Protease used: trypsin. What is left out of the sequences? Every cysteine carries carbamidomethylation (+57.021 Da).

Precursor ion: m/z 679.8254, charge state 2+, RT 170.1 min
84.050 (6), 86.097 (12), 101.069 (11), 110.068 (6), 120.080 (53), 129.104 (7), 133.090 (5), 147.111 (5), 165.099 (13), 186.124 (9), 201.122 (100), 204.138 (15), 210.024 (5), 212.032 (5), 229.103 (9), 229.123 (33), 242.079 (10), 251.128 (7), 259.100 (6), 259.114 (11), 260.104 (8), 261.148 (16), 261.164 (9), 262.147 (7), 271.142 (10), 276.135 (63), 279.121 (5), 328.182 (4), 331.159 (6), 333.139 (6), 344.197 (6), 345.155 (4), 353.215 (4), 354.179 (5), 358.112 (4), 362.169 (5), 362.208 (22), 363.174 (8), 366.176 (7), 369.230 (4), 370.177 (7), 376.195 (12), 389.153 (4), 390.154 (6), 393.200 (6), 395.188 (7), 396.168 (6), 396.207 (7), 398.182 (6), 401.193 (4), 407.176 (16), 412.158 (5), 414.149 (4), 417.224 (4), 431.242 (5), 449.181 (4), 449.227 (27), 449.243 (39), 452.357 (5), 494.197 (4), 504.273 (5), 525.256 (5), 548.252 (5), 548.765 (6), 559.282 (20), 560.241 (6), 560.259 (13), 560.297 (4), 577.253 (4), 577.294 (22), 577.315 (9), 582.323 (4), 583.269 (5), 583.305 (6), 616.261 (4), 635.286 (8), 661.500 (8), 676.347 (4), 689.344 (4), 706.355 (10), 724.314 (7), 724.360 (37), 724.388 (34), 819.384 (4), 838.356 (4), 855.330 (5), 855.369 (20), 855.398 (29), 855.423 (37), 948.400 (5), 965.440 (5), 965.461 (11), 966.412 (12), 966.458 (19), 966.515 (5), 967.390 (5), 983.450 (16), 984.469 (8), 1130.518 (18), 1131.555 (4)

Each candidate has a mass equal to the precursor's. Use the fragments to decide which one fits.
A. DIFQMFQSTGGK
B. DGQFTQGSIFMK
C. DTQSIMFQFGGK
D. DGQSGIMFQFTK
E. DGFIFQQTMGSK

A
b and y ion matches: 13 for A, 1 for B, 3 for C, 2 for D and 1 for E.

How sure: 0.99
Fragment matches: 147.111: y1, 204.138: y2, 261.148: y3, 362.208: y4, 449.243: y5, 577.294: y6, 724.360: y7, 855.398: y8, 983.450: y9, 1130.518: y10, 229.123: b2, 376.195: b3, 635.286: b5, 129.104: y1-H2O, 186.124: y2-H2O, 344.197: y4-H2O, 431.242: y5-H2O, 559.282: y6-H2O, 560.259: y6-NH3, 706.355: y7-H2O, 354.179: y7-NH3^2, 838.356: y8-NH3, 965.461: y9-H2O, 966.412: y9-NH3, 201.122: a2, 260.104: int(QM), 261.164: int(IF), 276.135: int(FQ), 279.121: int(MF), 407.176: int(FQM), 86.097: imm. L/I, 101.069: imm. Q, 120.080: imm. F, 984.469: y9 iso1